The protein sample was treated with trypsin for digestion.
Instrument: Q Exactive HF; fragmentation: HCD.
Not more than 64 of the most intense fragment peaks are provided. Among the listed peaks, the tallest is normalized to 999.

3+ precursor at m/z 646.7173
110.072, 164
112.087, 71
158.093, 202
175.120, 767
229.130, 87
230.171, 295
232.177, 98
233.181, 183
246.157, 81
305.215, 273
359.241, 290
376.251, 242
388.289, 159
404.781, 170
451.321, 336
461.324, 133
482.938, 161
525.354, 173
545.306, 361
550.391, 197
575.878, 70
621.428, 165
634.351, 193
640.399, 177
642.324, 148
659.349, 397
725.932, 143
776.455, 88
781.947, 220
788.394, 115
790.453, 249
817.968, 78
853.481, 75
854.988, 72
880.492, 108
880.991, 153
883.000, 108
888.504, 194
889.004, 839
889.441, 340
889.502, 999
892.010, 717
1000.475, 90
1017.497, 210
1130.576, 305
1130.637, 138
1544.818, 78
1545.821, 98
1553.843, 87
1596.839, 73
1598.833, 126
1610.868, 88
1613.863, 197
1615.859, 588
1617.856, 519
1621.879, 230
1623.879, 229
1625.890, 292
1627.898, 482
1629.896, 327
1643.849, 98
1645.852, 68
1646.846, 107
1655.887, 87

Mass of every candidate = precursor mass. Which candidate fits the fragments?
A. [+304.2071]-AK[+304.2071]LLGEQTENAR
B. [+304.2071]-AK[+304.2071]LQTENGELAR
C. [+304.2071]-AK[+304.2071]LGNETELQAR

B - [+304.2071]-AK[+304.2071]LQTENGELAR. b and y ions matched to peaks: 8 for A, 18 for B and 8 for C.

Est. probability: 99%
Fragment annotation: y1 at 175.120 | y2 at 246.157 | y3 at 359.241 | y5 at 545.306 | y6 at 659.349 | y7 at 788.394 | y8 at 889.441 | y9 at 1017.497 | y10 at 1130.576 | y11^2 at 781.947 | b1 at 376.251 | b2^2 at 404.781 | b3^2 at 461.324 | b4^2 at 525.354 | b5^2 at 575.878 | b6^2 at 640.399 | b8^2 at 725.932 | b9^2 at 790.453 | y1-NH3 at 158.093 | y2-NH3 at 229.130 | y6-NH3 at 642.324 | y9-NH3 at 1000.475 | imm(R-NH3) at 112.087 | cleaved tag at 305.215